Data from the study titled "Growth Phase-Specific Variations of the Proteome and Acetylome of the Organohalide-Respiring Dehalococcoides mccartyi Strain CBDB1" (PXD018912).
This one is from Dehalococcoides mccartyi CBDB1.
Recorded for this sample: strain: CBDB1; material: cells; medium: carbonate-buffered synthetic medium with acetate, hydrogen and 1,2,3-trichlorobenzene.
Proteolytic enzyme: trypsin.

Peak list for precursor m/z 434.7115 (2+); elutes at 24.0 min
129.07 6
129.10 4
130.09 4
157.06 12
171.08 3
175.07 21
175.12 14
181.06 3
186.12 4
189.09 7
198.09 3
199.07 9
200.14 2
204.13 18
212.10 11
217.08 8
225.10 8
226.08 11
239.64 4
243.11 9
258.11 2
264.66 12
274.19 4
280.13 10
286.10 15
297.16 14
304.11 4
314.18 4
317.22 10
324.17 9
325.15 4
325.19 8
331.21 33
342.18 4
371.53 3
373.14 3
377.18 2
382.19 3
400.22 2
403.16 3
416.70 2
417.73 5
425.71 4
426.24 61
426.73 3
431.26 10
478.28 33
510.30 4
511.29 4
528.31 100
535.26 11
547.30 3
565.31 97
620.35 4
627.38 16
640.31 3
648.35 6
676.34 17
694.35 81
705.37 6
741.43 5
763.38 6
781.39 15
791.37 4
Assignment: SSESFGVR (prob. 99%)
Modified residues: none | Theoretical neutral mass: 867.4086 Da | Precursor error: -0.2 ppm | From protein: Branched-chain-amino-acid aminotransferase (ilvE, A0A916NU17) | Position in protein: 104-111 | Neutral mass: 867.408 Da | Order not fixed by the main ion series: none
Fragment ions:
  565.31 y5
  694.35 y6
  331.21 y3
  478.28 y4
  175.07 b2
  676.34 y6-H2O
  286.10 b3-H2O
  781.39 y7
  175.12 y1
  157.06 b2-H2O
  199.07 int SE-H2O
  217.08 int SE
  189.09 int SE-CO
  763.38 y7-H2O
  314.18 y3-NH3
  274.19 y2
  304.11 b3
  239.64 y4++
  425.71 precursor-H2O++
  373.14 b4-H2O
  547.30 y5-H2O
Further peaks fit a co-eluting peptide: QNVPNIGK [z=2] - y2 204.13, b2 243.11, y3 317.22, b3 342.18, y4 431.26, y5 528.31, y6 627.38, y7 741.43